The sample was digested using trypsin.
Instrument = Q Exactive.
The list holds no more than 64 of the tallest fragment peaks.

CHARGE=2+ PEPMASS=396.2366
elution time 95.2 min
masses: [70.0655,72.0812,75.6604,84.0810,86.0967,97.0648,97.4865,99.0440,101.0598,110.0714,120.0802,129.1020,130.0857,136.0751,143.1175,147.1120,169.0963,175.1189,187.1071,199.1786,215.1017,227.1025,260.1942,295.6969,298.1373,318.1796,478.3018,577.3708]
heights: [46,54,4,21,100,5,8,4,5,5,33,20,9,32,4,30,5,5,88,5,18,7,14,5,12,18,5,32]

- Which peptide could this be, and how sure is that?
  DVVFALK (highly likely)

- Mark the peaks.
  147.1120: y1
260.1942: y2
478.3018: y4
577.3708: y5
215.1017: b2
129.1020: y1-H2O
130.0857: y1-NH3
187.1071: a2
318.1796: int. VFA
72.0812: Imm-V
84.0810: Imm-K-NH3
86.0967: Imm-L/I
120.0802: Imm-F

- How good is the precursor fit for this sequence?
  Calc. m/z 396.2367, error -0.3 ppm.

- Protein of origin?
  Spindle pole body component SPC98 (SPC98, P53540), residues 472 to 478.